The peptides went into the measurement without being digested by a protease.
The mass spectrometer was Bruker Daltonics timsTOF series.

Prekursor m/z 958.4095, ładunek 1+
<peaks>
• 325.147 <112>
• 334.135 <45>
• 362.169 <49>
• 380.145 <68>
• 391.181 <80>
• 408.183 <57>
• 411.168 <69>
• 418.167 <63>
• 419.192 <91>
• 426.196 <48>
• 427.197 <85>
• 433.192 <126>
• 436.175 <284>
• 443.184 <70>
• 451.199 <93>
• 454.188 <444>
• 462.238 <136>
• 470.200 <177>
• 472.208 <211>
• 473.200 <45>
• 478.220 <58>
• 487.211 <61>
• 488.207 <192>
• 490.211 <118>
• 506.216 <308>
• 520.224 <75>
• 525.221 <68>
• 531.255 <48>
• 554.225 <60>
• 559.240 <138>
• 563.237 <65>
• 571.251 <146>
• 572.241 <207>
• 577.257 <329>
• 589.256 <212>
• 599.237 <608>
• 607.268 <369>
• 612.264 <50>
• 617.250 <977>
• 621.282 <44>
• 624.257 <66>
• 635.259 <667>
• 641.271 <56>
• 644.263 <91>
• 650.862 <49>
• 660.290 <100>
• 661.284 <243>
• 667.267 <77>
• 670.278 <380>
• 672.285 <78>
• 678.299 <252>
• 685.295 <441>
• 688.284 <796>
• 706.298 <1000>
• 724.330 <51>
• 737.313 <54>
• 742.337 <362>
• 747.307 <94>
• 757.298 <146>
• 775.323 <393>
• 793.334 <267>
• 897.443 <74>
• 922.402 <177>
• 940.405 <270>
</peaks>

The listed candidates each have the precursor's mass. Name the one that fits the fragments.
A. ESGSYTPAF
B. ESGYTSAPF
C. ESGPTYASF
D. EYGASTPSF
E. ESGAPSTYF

Answer: C
Count of matched b and y ions: 3 for A, 3 for B, 7 for C, 2 for D and 3 for E.

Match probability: 99%
Fragment annotation:
362.169	int. PTY
419.192	int. GPTY
454.188	b(5)-H2O
472.208	b(5)
487.211	y(4)
607.268	a(6)
617.250	b(6)-H2O
635.259	b(6)
678.299	a(7)
685.295	y(6)
688.284	b(7)-H2O
706.298	b(7)
724.330	y(7)-H2O
742.337	y(7)
775.323	b(8)-H2O
793.334	b(8)
940.405	prec-H2O